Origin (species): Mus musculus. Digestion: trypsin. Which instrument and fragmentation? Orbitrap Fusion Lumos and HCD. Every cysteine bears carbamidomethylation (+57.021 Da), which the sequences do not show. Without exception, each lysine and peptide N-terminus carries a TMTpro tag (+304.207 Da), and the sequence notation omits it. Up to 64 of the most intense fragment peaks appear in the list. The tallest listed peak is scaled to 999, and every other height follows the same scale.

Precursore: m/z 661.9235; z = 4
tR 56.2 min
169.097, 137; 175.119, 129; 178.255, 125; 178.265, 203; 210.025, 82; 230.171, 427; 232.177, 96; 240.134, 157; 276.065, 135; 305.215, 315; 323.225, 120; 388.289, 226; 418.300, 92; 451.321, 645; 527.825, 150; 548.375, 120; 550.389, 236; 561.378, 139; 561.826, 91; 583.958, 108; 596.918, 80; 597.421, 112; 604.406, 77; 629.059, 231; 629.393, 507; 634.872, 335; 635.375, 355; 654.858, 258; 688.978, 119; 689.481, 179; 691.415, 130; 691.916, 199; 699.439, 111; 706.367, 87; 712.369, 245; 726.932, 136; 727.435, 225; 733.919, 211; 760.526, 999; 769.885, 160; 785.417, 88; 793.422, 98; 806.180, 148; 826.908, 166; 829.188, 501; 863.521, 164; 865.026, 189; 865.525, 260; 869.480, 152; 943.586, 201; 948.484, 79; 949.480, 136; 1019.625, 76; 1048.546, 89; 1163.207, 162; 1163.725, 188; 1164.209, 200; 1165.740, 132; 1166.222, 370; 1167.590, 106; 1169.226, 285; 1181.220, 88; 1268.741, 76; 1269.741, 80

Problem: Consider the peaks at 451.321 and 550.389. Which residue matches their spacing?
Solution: The difference is 99.068, which corresponds to valine (V), residue mass 99.068.

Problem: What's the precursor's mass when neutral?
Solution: Evaluating 4 × (m/z − 1.00728) gives 2643.665 Da.

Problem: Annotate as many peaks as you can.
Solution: intact tag at 305.215 | y1 at 451.321 | b4++ at 527.825 | y2 at 550.389 | y5++ at 596.918 | y5++ 13C at 597.421 | b9+++ at 629.059 | b9+++ 13C at 629.393 | b6++ at 634.872 | b6++ 13C at 635.375 | y7++ at 688.978 | y7++ 13C at 689.481 | b7++ at 691.415 | b7++ 13C at 691.916 | b8++ at 726.932 | b8++ 13C at 727.435 | y4 at 760.526 | b6 at 1268.741 | b6 13C at 1269.741

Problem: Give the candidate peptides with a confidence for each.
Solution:
#1 KTSEVDLAKPLVK [0.99]

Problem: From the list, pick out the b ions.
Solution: b4, b6, b7, b8 and b9.

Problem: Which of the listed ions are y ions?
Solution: y1, y2, y4, y5 and y7.